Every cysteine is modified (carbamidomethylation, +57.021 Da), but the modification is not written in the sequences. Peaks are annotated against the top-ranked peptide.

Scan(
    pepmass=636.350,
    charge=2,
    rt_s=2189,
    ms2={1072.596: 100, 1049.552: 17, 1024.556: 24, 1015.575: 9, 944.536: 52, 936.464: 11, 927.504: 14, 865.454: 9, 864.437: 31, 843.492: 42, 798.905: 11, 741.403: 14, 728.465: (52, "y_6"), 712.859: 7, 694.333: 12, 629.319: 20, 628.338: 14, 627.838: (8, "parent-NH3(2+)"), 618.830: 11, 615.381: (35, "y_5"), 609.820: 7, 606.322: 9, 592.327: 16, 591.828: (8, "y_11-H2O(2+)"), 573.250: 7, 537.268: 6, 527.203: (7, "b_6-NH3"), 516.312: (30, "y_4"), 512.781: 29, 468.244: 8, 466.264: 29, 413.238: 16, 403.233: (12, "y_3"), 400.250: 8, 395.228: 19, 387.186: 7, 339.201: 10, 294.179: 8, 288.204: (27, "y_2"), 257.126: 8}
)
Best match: ADGATQIVLDLR
Confidence: 90%
Mods: none
Formula: C54H94N16O19
Monoisotopic mass: 1270.6881 Da
Matched intensity: 23%
Bond coverage: 5 of 11
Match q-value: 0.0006
Order not shown by the fragments: A1-Q6, L11-R12

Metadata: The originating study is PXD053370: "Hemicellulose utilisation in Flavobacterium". Sampled organism(s): Flavobacterium sp. F52. Sample conditions: material: whole cells; medium: minimal A medium with glucose. Digestion was done with trypsin. Instrument = Orbitrap Fusion.